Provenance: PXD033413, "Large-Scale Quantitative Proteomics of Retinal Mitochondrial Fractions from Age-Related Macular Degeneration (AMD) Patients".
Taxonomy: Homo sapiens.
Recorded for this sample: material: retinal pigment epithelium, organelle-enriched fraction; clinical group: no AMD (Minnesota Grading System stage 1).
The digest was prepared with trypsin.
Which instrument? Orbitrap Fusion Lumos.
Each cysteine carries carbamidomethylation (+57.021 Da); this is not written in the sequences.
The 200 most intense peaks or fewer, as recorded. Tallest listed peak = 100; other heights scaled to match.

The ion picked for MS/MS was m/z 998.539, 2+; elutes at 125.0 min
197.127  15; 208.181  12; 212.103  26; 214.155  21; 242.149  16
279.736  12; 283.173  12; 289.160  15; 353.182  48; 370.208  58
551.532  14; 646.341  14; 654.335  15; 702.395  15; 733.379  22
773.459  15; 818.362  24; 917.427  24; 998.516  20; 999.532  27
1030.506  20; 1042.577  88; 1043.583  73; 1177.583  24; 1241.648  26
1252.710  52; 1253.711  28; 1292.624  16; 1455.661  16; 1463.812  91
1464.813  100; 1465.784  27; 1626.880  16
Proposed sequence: QLQYPNPLPVLSGAELEK, fairly high
Mods: none; Chemical formula: C91H146N22O28; Calculated mass: 1995.0677 Da; Intensity explained: 67%; Bond coverage: 7 of 17; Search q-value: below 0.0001; From protein: Vam6/Vps39-like protein (VPS39, Q96JC1); Taxon: Homo sapiens; Order taken from the database: Q1-L2, P5-N6, P7-L8, P9-L11, G13-K18
Peak annotations: 646.341 y6, 733.379 y7 +S, 1042.577 y10 +PVL, 1252.710 y12 +PL, 1463.812 y14 +PN, 1626.880 y15 +Y, 242.149 b2 +QL, 370.208 b3 +Q, 353.182 b3-NH3, 214.155 a2, 197.127 internal PV, 212.103 internal PN, 1043.583 y10 isotope, 1253.711 y12 isotope, 1464.813 y14 isotope